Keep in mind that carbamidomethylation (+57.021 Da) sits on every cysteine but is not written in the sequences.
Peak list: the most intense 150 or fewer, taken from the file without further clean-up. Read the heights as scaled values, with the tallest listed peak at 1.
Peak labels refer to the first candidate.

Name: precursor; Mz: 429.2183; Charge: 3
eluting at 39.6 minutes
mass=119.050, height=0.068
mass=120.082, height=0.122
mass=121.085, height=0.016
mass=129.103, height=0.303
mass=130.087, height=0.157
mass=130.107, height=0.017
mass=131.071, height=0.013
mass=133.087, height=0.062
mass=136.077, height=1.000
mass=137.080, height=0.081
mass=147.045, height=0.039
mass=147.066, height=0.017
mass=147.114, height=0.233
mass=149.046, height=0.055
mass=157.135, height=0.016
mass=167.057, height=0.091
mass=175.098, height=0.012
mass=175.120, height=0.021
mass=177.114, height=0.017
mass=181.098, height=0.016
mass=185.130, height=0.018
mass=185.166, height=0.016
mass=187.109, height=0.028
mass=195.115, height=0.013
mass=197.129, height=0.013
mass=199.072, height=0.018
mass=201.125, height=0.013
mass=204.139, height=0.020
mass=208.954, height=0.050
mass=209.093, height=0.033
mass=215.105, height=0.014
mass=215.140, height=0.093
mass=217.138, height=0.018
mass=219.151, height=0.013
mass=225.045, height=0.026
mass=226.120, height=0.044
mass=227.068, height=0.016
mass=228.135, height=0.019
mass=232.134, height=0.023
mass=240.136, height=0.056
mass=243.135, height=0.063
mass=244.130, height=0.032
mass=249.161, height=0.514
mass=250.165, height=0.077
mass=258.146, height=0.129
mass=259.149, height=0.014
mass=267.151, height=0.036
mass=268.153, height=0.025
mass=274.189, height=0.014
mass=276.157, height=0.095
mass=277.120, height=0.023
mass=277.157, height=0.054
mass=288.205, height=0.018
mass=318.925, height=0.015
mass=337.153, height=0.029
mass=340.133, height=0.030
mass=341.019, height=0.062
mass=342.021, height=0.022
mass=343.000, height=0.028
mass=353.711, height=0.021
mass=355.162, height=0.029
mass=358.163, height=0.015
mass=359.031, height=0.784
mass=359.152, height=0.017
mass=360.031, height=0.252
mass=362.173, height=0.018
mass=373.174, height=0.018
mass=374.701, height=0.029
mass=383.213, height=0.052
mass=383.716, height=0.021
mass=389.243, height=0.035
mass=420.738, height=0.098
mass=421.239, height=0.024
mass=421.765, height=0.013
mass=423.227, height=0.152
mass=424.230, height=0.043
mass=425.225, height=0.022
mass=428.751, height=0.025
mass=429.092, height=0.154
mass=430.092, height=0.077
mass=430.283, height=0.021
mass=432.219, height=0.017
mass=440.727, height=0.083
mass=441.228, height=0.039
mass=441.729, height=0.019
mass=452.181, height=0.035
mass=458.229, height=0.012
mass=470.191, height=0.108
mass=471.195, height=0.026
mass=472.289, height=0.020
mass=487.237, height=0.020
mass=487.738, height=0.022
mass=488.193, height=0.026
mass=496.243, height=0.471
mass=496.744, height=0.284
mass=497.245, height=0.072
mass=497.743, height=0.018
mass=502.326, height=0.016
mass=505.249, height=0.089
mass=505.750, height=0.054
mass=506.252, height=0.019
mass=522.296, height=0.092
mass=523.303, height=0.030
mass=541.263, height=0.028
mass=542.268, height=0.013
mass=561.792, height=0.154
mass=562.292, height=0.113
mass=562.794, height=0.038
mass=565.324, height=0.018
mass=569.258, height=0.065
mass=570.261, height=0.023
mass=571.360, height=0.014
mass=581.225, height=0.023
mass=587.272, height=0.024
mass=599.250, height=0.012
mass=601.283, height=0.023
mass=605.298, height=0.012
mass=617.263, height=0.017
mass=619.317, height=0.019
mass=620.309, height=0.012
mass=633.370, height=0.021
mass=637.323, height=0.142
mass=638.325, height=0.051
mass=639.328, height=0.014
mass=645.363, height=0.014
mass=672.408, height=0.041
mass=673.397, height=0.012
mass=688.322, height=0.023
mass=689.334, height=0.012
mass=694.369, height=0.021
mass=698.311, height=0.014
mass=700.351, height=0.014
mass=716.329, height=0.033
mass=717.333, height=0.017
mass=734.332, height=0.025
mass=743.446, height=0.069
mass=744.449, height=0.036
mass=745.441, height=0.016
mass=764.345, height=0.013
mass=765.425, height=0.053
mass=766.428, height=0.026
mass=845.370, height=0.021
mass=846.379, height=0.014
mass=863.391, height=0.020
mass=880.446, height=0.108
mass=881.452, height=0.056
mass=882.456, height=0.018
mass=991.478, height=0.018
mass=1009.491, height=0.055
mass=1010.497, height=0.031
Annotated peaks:
120.082 Imm-F
121.085 Imm-F 13C
129.103 y1-18
130.087 y1-17
130.107 y1-18 13C
136.077 Imm-Y
137.080 Imm-Y 13C
147.114 y1
187.109 internal-DV-28
215.105 internal-DV
215.140 internal-IE-28
243.135 internal-IE
244.130 internal-DK
249.161 a2
250.165 a2 13C
258.146 y2-18
259.149 y2-18 13C
276.157 y2
277.120 internal-FQ(deam)
277.157 b2
355.162 internal-EDK-18
358.163 internal-IED
362.173 internal-DVF
373.174 internal-EDK
374.701 y6-17(2+)
383.213 y6(2+)
383.716 y6(2+) 13C
423.227 y3
424.230 y3 13C
440.727 y7(2+)
441.228 y7(2+) 13C
441.729 y7(2+) 13C2
458.229 internal-DKDV
496.243 y8-18(2+)
496.744 y8-18(2+) 13C
497.245 y8-18(2+) 13C2
497.743 y8-18(2+) 13C3
505.249 y8(2+)
505.750 y8(2+) 13C
506.252 y8(2+) 13C2
522.296 y4
523.303 y4 13C
561.792 y9(2+)
562.292 y9(2+) 13C
562.794 y9(2+) 13C2
619.317 y5-18
637.323 y5
638.325 y5 13C
639.328 y5 13C2
764.345 b6
765.425 y6
766.428 y6 13C
880.446 y7
881.452 y7 13C
882.456 y7 13C2
991.478 y8-18
1009.491 y8
1010.497 y8 13C
Proposed sequence: YIEDKDVFQ(deam)K
Confidence in the match: 0.99
PTMs: deamidation on Q9 | Elemental formula: C59H88N12O20 | Matched intensity: 61% | From protein: Cullin-1 (CUL1, Q13616) | Location: 455-464 | Protein's organism: Homo sapiens | Order taken from the database: none

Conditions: The sample material stems from Homo sapiens. Enzyme used for proteolysis: trypsin. Fragmentation = HCD.